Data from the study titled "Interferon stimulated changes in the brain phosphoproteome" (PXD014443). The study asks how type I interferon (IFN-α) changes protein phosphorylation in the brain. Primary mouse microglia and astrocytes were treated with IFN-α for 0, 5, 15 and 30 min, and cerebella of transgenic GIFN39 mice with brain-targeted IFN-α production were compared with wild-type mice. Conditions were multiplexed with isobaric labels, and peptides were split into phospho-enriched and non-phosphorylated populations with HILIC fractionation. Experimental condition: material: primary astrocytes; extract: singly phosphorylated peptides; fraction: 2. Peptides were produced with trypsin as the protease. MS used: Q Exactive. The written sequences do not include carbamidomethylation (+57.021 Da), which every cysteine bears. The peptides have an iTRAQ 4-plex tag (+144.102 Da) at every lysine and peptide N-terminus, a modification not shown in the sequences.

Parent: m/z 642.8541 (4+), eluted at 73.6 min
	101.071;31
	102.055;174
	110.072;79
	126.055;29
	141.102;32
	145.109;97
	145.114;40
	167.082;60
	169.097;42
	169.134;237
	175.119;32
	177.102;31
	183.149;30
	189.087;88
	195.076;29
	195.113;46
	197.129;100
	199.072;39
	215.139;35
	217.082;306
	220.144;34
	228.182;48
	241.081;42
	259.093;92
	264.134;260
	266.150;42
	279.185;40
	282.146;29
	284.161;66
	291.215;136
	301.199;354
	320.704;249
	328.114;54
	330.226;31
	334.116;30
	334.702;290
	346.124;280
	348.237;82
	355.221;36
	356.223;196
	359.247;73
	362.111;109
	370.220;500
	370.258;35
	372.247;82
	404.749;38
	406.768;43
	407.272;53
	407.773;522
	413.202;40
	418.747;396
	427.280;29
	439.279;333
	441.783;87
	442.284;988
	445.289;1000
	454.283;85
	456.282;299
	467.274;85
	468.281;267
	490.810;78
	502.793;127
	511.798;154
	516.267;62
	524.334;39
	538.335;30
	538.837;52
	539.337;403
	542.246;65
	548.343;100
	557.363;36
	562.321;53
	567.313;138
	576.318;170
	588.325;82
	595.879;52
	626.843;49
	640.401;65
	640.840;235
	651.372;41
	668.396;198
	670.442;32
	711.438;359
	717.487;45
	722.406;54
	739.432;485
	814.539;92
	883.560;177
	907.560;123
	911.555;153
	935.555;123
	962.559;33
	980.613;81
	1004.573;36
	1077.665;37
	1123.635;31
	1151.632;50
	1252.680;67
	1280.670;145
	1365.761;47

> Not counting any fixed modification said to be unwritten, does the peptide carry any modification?
Yes, it carries phosphorylation on S15.

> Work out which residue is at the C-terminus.
Residue: lysine (K).

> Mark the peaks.
- 291.215: y1+ +K
- 348.237: y2+ +G
- 445.289: y3+ +P
- 717.487: y4+ +K
- 359.247: y4++
- 814.539: y5+ +P
- 407.773: y5++
- 588.325: y8++ +PPS[Phospho]
- 372.247: b2+ +AR
- 668.396: b5+ +PAQ
- 334.702: b5++
- 739.432: b6+ +A
- 370.220: b6++
- 418.747: b7++ +P
- 935.555: b8+ +V
- 468.281: b8++
- 511.798: b9++ +S
- 1151.632: b10+ +E
- 576.318: b10++
- 1280.670: b11+ +E
- 640.840: b11++
- 330.226: y2-H2O+
- 427.280: y3-H2O+
- 883.560: y6-H3PO4+
- 442.284: y6-H3PO4++
- 980.613: y7-H3PO4+
- 490.810: y7-H3PO4++
- 1077.665: y8-H3PO4+
- 539.337: y8-H3PO4++
- 595.879: y9-H3PO4++
- 355.221: b2-NH3+
- 651.372: b5-NH3+
- 722.406: b6-NH3+
- 1004.573: b9-H2O+
- 502.793: b9-H2O++
- 567.313: b10-H2O++
- 640.401: a5+
- 711.438: a6+
- 907.560: a8+
- 1123.635: a10+
- 1252.680: a11+
- 141.102: internal PA-CO
- 169.097: internal PA
- 169.134: internal PV-CO
- 189.087: internal SE-CO
- 195.113: internal PP
- 197.129: internal PV
- 199.072: internal SE-H2O
- 217.082: internal SE
- 241.081: internal EE-H2O
- 259.093: internal EE
- 266.150: internal PVS-H2O
- 284.161: internal PVS
- 328.114: internal SEE-H2O
- 346.124: internal SEE
- 362.111: internal PPS[Phospho]
- 370.258: internal PK
- 413.202: internal PVSE
- 524.334: internal PKPG
- 542.246: internal PVSEE
- 101.071: Imm-Q
- 102.055: Imm-E
- 145.109: whole tag

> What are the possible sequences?
ARPAQAPVSEELPPS[Phospho]PKPGK [0.99]